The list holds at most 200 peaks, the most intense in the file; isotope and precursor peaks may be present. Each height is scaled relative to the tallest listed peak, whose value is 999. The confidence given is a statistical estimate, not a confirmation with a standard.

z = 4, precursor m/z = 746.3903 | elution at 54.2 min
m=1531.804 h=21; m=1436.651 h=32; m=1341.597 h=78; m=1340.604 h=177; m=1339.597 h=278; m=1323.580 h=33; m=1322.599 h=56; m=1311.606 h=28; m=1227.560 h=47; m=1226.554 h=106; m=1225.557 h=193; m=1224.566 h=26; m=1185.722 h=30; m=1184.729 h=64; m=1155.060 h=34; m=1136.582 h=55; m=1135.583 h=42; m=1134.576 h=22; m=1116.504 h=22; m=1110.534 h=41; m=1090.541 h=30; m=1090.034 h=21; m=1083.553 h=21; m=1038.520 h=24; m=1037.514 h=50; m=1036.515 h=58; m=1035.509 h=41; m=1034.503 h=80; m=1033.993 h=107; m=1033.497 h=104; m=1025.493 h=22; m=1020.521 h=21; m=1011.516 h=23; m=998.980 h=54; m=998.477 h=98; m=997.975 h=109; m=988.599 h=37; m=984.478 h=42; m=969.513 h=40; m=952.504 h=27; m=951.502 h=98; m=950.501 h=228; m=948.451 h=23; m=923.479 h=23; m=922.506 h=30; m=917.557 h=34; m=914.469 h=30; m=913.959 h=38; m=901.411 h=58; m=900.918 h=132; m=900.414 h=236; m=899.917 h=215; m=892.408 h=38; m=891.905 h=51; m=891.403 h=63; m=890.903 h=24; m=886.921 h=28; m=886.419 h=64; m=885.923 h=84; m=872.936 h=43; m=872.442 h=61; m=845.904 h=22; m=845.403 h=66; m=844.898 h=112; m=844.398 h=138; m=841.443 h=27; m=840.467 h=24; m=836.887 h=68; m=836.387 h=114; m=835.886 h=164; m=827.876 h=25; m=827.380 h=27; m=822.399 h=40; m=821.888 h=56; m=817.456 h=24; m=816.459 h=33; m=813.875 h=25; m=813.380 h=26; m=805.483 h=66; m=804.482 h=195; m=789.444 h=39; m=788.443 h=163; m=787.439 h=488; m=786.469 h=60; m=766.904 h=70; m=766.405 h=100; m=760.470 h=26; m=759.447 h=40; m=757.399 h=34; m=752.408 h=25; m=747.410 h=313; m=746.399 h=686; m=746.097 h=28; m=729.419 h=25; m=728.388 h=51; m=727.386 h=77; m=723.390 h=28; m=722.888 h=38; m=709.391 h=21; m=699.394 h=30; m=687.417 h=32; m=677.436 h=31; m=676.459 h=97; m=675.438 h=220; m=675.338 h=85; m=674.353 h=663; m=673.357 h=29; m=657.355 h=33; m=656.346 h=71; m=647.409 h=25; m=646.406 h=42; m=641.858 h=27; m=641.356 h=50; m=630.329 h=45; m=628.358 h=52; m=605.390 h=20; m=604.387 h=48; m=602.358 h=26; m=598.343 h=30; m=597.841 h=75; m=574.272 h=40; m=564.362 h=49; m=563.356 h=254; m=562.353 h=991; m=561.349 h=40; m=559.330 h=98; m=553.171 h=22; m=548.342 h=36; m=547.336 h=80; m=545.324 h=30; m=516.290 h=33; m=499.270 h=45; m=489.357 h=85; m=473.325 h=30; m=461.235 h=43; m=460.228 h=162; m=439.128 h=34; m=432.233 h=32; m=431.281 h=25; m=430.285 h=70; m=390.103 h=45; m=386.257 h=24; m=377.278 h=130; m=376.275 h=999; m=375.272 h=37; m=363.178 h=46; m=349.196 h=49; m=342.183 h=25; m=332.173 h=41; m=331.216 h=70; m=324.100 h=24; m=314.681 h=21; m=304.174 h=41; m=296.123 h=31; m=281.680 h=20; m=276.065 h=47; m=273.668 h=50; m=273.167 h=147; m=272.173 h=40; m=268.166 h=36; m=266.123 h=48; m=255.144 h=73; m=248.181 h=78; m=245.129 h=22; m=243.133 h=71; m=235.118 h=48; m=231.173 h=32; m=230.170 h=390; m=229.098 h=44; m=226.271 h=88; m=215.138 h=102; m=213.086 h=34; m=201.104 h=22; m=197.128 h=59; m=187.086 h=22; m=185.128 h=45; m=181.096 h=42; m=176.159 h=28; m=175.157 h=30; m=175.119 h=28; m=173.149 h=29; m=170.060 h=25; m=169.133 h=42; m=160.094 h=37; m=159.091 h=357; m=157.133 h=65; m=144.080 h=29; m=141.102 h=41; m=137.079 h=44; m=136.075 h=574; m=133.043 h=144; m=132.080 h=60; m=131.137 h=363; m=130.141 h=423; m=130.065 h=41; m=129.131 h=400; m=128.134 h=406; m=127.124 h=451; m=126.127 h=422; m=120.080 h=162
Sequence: (tmt)-TVEDIYC(cam)DNPPHQPVAIELWK(tmt) (prob. 0.99)
Modifications: a TMT 6/10/11-plex tag on the N-terminus, carbamidomethylation on C7 and a TMT 6/10/11-plex tag on K21
Formula: C130[13C]8H210N30[15N]2O39S
Precursor neutral mass: 2981.532 Da
Order not shown by the fragments: P11-H12, P14-V15
Peak identities: 126.13 -> reporter, 127.12 -> reporter, 128.13 -> reporter, 129.13 -> reporter, 130.14 -> reporter, 131.14 -> reporter, 133.04 -> C(cam) immonium, 136.08 -> Y immonium, 137.08 -> Y immonium M+1, 157.13 -> int(AI-CO), 159.09 -> W immonium, 160.09 -> W immonium M+1, 169.13 -> int(PV-CO), 185.13 -> int(AI), 197.13 -> int(PV), 215.14 -> int(IE-CO), 230.17 -> cleaved tag, 231.17 -> cleaved tag M+1, 235.12 -> int(PH), 243.13 -> int(IE), 266.12 -> int(HQ), 268.17 -> int(PVA), 273.17 -> y2-NH3²⁺, 273.67 -> y2-NH3²⁺ M+1, 276.07 -> int(C(cam)D), 281.68 -> y2²⁺, 324.10 -> int(YC(cam)), 331.22 -> b1, 332.17 -> int(PPH), 363.18 -> int(PHQ), 376.28 -> y1, 377.28 -> y1 M+1, 430.29 -> b2, 439.13 -> int(YC(cam)D), 460.23 -> int(PPHQ), 461.24 -> int(PPHQ) M+1, 545.32 -> y2-NH3, 553.17 -> int(YC(cam)DN), 559.33 -> b3, 562.35 -> y2, 563.36 -> y2 M+1, 564.36 -> y2 M+2, 656.35 -> b4-H2O, 657.36 -> b4-H2O M+1, 674.35 -> b4, 675.44 -> y3, 759.45 -> a5, 786.47 -> y4-H2O, 787.44 -> b5, 788.44 -> b5 M+1, 789.44 -> b5 M+2, 804.48 -> y4, 805.48 -> y4 M+1, 827.38 -> b12-NH3²⁺, 827.88 -> b12-NH3²⁺ M+1, 835.89 -> b12²⁺, 836.39 -> b12²⁺ M+1, 836.89 -> b12²⁺ M+2, 890.90 -> b13-H2O²⁺, 891.40 -> b13-NH3²⁺, 891.91 -> b13-NH3²⁺ M+1, 892.41 -> b13-NH3²⁺ M+2, 899.92 -> b13²⁺, 900.41 -> b13²⁺ M+1, 900.92 -> b13²⁺ M+2, 917.56 -> y5, 922.51 -> a6, 950.50 -> b6, 951.50 -> b6 M+1, 952.50 -> b6 M+2, 988.60 -> y6, 997.98 -> b15²⁺, 998.48 -> b15²⁺ M+1, 998.98 -> b15²⁺ M+2, 1033.50 -> b16²⁺, 1033.99 -> b16²⁺ M+1, 1034.50 -> b16²⁺ M+2, 1090.03 -> b17²⁺, 1090.54 -> b17²⁺ M+1, 1110.53 -> b7, 1184.73 -> y8, 1185.72 -> y8 M+1, 1225.56 -> b8, 1226.55 -> b8 M+1, 1227.56 -> b8 M+2, 1311.61 -> a9, 1339.60 -> b9, 1340.60 -> b9 M+1, 1341.60 -> b9 M+2, 1436.65 -> b10

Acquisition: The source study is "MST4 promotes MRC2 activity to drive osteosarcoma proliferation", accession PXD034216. Source species: Homo sapiens. Recorded for this sample: strain: SaOS-2; material: osteosarcoma cells; tmt mix: MST4 overexpression and empty vector control, three replicates each. Peptides were generated by digestion with trypsin. Fragmentation: HCD; instrument: Orbitrap Fusion.